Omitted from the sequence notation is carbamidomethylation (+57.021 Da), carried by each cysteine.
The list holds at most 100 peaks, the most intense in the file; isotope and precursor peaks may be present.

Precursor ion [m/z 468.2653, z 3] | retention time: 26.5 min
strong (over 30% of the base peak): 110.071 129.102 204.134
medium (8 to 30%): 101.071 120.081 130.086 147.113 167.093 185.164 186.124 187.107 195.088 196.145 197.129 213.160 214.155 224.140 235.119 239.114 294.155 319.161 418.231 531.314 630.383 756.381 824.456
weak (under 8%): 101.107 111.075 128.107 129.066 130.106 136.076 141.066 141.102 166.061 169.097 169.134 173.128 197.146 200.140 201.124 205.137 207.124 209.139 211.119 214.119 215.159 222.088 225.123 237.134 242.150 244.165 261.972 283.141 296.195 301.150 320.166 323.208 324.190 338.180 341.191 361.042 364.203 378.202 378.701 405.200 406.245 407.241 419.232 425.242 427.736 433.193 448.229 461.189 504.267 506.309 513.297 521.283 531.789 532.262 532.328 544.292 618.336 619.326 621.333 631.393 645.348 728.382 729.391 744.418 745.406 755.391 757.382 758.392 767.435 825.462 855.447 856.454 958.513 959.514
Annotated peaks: a1 101.071; immonium K 101.107; immonium H 110.071; immonium H 13C 111.075; y1-H2O 129.102; y1-NH3 130.086; y1-H2O 13C 130.106; y1 147.113; int(HG-CO) 167.093; int(VT-CO) 173.128; int(LV-CO) 185.164; y2-H2O 186.124; y2-NH3 187.107; int(HG) 195.088; int(VT) 201.124; y2 204.134; y2 13C 205.137; int(HV-CO) 209.139; int(TH-CO) 211.119; int(LV) 213.160; a2 214.155; a2 13C 215.159; b2-H2O 224.140; b2-NH3 225.123; int(HV) 237.134; int(TH) 239.114; b2 242.150; int(GHV) 294.155; y3-H2O 301.150; y3 319.161; y3 13C 320.166; b3-H2O 323.208; b3-NH3 324.190; int(VTH) 338.180; b7-H2O++ 378.202; b7-H2O++ 13C 378.701; int(GHVL) 407.241; y4 418.231; y4 13C 419.232; b4-NH3 425.242; b8-H2O++ 427.736; int(THGH) 433.193; y5 531.314; y10++ 531.789; b6-H2O 618.336; b6-NH3 619.326; y6 630.383; b7-H2O 755.391; b7-NH3 756.381; b7-NH3 13C 757.382; b7-NH3 13C2 758.392; y7 767.435; y8 824.456; y8 13C 825.462; b8-NH3 855.447; b8-NH3 13C 856.454
Assignment: QLVTHGHVLVDGK
Confidence: almost certain
PTMs: none | Chemical formula: C62H103N19O18 | Explained intensity: 77% | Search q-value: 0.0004 | Taxon: Helicobacter pylori | Residues whose order the peaks leave open: Q1-L2, T4-H5

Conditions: Sample conditions: organism: Helicobacter pylori. The peptides come from proteins digested with trypsin.